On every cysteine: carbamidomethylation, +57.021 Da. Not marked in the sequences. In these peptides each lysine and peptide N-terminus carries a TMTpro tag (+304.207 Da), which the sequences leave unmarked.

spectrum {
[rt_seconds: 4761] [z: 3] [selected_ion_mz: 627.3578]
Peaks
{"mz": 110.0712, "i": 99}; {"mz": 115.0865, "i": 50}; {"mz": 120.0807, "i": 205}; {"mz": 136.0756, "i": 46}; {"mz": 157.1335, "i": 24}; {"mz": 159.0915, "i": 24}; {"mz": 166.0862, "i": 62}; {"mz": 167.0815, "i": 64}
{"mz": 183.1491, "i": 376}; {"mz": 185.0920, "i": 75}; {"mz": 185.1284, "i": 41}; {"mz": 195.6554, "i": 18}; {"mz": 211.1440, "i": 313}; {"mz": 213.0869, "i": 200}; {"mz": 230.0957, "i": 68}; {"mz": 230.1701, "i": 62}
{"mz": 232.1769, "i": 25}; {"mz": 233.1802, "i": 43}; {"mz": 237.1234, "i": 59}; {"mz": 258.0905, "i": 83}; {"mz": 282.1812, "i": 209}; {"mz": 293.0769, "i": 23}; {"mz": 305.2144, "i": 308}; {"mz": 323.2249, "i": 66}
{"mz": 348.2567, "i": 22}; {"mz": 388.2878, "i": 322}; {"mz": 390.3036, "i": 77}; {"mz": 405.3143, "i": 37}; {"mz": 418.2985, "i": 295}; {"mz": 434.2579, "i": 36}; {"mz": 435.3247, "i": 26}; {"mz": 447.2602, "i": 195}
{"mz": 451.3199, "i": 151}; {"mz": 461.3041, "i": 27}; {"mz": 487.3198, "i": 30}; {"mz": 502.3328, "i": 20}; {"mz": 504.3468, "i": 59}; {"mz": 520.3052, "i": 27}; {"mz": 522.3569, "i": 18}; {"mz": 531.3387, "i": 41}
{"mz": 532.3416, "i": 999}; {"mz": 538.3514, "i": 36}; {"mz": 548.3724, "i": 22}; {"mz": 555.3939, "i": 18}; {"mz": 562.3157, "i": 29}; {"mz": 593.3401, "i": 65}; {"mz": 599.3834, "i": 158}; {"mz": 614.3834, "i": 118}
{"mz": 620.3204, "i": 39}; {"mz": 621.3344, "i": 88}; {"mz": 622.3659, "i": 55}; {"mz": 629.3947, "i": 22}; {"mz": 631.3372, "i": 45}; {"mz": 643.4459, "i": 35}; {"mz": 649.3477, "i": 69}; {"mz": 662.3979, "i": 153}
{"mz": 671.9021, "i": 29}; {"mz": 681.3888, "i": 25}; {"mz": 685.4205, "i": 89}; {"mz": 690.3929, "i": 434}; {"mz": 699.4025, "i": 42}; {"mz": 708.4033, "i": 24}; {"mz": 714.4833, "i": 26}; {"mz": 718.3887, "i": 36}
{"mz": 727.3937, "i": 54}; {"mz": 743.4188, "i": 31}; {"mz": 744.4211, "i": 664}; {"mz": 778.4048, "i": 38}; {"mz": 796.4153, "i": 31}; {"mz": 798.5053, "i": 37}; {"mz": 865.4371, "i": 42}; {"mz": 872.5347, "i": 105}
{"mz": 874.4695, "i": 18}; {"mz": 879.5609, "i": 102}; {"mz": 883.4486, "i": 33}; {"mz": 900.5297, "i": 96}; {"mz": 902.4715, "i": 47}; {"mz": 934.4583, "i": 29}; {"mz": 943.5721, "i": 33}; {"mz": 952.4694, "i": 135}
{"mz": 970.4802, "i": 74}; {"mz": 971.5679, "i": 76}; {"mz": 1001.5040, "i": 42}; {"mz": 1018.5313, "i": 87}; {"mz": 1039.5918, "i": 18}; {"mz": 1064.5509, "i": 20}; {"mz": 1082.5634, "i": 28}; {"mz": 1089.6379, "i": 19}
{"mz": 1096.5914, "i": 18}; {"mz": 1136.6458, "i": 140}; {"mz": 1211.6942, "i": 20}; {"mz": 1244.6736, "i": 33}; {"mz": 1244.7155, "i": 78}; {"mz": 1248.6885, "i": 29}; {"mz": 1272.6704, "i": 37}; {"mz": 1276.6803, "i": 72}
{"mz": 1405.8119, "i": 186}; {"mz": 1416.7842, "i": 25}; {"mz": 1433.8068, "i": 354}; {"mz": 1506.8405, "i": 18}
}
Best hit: LNPDPCKPLAF, confident
Chemical formula: C74[13C]14H140N16[15N]4O22S; Theoretical neutral mass: 1879.0523 Da; Precursor error: -0.4 ppm; Backbone bonds with an ion: 9 of 10; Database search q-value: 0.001; Observed mass: 1879.052 Da; Specificity: one end was not made by the enzyme; Stretches of unproven order: P8-L9
Peak identities: immonium F at 120.0807, y(1) at 166.0862, y(2) at 237.1234, int. PLA at 282.1812, tag ion at 305.2144, a(1) at 390.3036, b(1) at 418.2985, y(4) at 447.2602, a(2) at 504.3468, y(6)++ at 520.3052, b(2) at 532.3416, b(3) at 629.3947, int. KPL at 643.4459, int. PCK at 690.3929, b(7)-H2O++ at 708.4033, int. KPLA at 714.4833, b(4)-NH3 at 727.3937, b(4) at 744.4211, y(5) at 879.5609, int. PCKPL at 900.5297, int. PDPCK at 902.4715, int. PCKPLA at 971.5679, b(6) at 1001.5040, y(6) at 1039.5918, y(7) at 1136.6458, a(7) at 1405.8119, b(7)-NH3 at 1416.7842, b(7) at 1433.8068

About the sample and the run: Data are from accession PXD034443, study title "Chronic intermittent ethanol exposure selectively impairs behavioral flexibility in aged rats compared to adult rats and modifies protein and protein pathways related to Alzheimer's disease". The sample was prepared from Rattus norvegicus. The peptides result from digestion with trypsin. Mass spectrometer: Q Exactive HF.